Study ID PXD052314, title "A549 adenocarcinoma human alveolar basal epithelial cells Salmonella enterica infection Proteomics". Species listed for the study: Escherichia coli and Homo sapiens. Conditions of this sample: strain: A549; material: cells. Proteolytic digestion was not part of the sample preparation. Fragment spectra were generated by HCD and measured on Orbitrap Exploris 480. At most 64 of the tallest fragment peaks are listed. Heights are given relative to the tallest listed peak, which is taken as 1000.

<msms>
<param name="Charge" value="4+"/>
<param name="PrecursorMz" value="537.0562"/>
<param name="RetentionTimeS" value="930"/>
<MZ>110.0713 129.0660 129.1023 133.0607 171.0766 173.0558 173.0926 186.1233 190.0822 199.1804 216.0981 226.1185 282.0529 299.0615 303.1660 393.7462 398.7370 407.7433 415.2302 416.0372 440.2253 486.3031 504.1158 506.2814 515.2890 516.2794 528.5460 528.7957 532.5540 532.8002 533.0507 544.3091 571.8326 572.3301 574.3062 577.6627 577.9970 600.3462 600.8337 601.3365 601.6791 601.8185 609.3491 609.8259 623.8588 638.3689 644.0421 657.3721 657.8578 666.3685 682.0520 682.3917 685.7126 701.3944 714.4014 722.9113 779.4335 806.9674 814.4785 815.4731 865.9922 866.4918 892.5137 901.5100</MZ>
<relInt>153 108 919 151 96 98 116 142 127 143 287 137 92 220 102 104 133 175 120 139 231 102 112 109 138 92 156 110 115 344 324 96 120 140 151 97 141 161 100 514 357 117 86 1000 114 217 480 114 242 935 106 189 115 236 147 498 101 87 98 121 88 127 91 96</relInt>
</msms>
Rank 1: TNKATGKLIAQGRHTKHLGN (confidence 99%)
Modified residues: none
Formula: C91H157N33O27
Theoretical neutral mass: 2144.1927 Da
Precursor mass error: +1.4 ppm
Protein: Acyl-coenzyme A thioesterase 13 (ACOT13, Q9NPJ3)
Protein's organism: Homo sapiens
Stretches of unproven order: G6-K7, Q11-K16
Fragment matches:
110.0713: imm. H
133.0607: y1
173.0558: y2-NH3
173.0926: internal-AT
186.1233: internal-GK
190.0822: y2
216.0981: b2
303.1660: y3
398.7370: b8-H2O^2
407.7433: b8^2
415.2302: b4
440.2253: y4
516.2794: b5
532.5540: precursor-H2O^4
532.8002: precursor-NH3^4
533.0507: precursor-NH3^4 isotope
574.3062: y10^2
577.6627: y16^3
577.9970: y16^3 isotope
609.8259: y11^2
644.0421: y18^3
657.8578: y12-NH3^2
666.3685: y12^2
682.0520: y19^3
682.3917: y19^3 isotope
701.3944: b7
714.4014: y13-NH3^2
722.9113: y13^2
814.4785: b8
815.4731: y15^2
865.9922: y16^2
866.4918: y16^2 isotope
892.5137: y17-H2O^2
901.5100: y17^2